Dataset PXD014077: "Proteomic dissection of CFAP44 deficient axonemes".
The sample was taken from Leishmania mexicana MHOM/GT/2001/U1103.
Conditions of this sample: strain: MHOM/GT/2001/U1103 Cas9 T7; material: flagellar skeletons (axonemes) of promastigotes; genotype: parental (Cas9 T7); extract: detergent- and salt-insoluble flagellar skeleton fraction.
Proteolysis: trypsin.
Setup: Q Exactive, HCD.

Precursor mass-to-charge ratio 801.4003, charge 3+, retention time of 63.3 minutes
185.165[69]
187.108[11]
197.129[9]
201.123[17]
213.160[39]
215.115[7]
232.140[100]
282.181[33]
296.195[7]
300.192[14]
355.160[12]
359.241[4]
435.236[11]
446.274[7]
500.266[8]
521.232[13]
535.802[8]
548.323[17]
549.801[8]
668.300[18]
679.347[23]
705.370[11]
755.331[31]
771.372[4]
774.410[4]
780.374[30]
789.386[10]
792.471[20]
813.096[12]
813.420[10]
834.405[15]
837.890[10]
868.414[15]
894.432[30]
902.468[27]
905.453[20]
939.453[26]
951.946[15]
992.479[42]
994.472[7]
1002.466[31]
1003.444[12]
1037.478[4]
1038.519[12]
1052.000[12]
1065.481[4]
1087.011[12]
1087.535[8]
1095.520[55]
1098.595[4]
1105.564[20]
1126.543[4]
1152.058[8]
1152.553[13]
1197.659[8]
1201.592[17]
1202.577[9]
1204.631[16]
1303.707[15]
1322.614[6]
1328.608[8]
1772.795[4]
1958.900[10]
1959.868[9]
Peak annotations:
- y2, 232.140
- a2, 185.165
- y20^2, 1095.520
- b2, 213.160
- b3-H2O, 282.181
- y7, 755.331
- y18^2, 1002.466
- y14^2, 780.374
- y16^2, 894.432
- y9, 939.453
- y12^2, 679.347
- y6, 668.300
- internal LS, 201.123
- p^2, 1201.592
- y17^2, 951.946
- y8, 868.414
- b3, 300.192
- y5, 521.232
- y21^2 M+1, 1152.553
- y19^2, 1052.000
- y20-NH3^2, 1087.011
- y10, 1038.519
- internal SV, 187.108
- y15^2, 837.890
- y21^2, 1152.058
- y2-NH3, 215.115
- y14-H2O^2, 771.372
Assignment: VLSVTDLDSDRYVALSFSSDGR [99%]
Modifications: none; Matched intensity: 62%; Bond coverage: 16 of 21; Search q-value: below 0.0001; Source protein: Uncharacterized protein (LMXM_27_2170, E9AZC3); Residues: 97-118; Organism: Leishmania mexicana; Neutral mass: 2401.179 Da